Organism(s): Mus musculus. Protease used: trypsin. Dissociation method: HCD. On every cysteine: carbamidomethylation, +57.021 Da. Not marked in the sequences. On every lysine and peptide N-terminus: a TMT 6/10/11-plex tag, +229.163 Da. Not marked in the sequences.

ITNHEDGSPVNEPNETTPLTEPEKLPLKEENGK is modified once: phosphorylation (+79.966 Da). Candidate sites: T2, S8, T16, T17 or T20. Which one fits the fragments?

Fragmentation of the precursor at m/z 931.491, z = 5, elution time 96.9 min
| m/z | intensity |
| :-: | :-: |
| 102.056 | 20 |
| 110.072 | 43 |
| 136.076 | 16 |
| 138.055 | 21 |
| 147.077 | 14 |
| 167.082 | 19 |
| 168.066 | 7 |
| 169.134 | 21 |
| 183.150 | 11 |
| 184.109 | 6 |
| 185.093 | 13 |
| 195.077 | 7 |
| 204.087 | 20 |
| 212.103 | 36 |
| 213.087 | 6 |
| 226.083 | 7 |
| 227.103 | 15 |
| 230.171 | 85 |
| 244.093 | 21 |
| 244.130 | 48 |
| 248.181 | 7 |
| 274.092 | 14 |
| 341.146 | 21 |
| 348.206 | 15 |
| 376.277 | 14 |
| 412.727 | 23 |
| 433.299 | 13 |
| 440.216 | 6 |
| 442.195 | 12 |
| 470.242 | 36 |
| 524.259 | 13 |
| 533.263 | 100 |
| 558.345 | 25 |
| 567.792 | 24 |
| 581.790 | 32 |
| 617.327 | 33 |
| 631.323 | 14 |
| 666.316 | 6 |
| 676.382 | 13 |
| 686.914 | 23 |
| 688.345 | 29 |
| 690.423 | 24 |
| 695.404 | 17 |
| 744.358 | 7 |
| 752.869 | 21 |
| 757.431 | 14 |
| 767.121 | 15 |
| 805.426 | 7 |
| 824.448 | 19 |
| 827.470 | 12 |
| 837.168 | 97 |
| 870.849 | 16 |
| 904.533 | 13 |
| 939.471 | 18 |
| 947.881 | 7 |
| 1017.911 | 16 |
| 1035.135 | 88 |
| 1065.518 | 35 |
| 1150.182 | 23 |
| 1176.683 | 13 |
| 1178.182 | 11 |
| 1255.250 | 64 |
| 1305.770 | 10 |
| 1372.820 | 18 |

The fragment evidence, b5++ at 412.727, b6++ at 470.242 and b3+ at 558.345, agrees with S8 but not with T2. For y18+++ at 904.533 and y21+++ at 1017.911, S8 gives a match and placement on T16 gives none. The modification must be on S8, not on T17, to fit y17+++ at 870.849, y18+++ at 904.533 and y21+++ at 1017.911. ITNHEDGS(+79.97)PVNEPNETTPLTEPEKLPLKEENGK, with S8 as the site.

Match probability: 0.99
Annotation: 102.06: imm. E | 110.07: imm. H | 184.11: internal PN-CO | 212.10: internal PN | 226.08: internal NE-H2O | 227.10: internal EP | 230.17: whole tag | 244.09: internal NE | 341.15: internal NEP | 348.21: b4++ | 376.28: y1+ | 412.73: b5++ | 433.30: y2+ | 440.22: internal PVNE | 442.20: internal PNET | 470.24: b6++ | 533.26: b8-H3PO4++ | 558.35: b3+ | 581.79: b9-H3PO4++ | 631.32: b10-H3PO4++ | 676.38: y4+ | 686.91: y8++ | 688.35: b11-H3PO4++ | 690.42: y12+++ | 695.40: b4+ | 752.87: b12-H3PO4++ | 767.12: y14+++ | 805.43: y5+ | 824.45: b5+ | 837.17: y16+++ | 870.85: y17+++ | 904.53: y18+++ | 939.47: b6+ | 1017.91: y21+++ | 1035.14: y12++ | 1065.52: b8-H3PO4+ | 1150.18: y14++ | 1255.25: y16++ | 1305.77: y17++ | 1372.82: y8+